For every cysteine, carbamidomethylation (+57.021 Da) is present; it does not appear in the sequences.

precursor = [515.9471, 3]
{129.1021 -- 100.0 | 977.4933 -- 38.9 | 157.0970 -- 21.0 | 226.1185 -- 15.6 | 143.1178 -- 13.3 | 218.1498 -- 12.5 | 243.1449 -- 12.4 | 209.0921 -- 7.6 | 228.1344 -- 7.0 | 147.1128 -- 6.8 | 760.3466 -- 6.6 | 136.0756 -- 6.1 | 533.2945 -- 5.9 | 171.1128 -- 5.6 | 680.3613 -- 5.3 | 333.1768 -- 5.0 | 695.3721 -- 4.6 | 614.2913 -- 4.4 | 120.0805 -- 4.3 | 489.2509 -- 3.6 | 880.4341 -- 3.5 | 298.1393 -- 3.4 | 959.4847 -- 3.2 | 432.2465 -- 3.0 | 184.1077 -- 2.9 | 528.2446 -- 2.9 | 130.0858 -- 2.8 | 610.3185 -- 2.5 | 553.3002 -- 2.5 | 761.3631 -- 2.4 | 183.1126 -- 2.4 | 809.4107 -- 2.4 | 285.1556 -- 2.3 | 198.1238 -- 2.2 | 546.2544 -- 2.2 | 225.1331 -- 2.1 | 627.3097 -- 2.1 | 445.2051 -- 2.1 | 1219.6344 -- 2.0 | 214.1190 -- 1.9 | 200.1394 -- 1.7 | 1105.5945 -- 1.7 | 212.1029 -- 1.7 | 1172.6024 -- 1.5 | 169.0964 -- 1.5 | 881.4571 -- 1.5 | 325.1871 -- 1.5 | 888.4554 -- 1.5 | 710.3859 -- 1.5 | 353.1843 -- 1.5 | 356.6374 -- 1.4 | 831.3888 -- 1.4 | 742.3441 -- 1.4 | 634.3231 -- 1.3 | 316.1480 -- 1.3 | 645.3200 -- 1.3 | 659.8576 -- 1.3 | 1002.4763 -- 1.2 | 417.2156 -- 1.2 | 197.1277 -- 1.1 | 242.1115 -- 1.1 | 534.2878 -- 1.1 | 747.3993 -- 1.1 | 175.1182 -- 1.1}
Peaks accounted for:
- 129.10: a2
- 977.49: y9
- 157.10: b2
- 143.12: internal VA-CO
- 218.15: y2
- 243.14: internal NK
- 228.13: b3
- 147.11: y1
- 533.29: y5
- 171.11: internal VA
- 680.36: y6
- 333.18: y3
- 695.37: y13++
- 120.08: Imm-F
- 489.25: y9++
- 880.43: y8
- 298.14: internal PAE
- 959.48: y9-H2O
- 432.25: y4
- 130.09: y1-NH3
- 610.32: y11++
- 553.30: y10++
- 809.41: y7
- 285.16: internal AVN
- 546.25: internal PAEFT
- 445.21: internal PAEF
- 1219.63: y11
- 214.12: internal VN
- 200.14: a3
- 1105.59: y10
- 169.10: internal PA
- 325.19: b7-NH3++
- 316.15: y3-NH3
- 645.32: internal PAEFTV
- 659.86: y12++
Best hit: GVAVNKPAEFTVDAK
Match confidence: secure
PTMs: none | Explained intensity: 78% | From protein: Filamin-A (FLNA, P21333) | Organism: Homo sapiens | Order not shown by the fragments: G1-V2

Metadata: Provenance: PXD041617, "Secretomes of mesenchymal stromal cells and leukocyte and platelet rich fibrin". The sample originates from Homo sapiens. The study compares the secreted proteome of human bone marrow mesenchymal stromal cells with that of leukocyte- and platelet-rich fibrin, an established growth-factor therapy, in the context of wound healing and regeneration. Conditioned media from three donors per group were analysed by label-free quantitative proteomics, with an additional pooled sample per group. Conditions of this sample: material: L-PRF conditioned medium; extract: conditioned medium, 3 kDa ultrafiltration. The enzyme used for digestion was trypsin. The spectra come from LTQ Orbitrap Elite, and fragmentation was by HCD.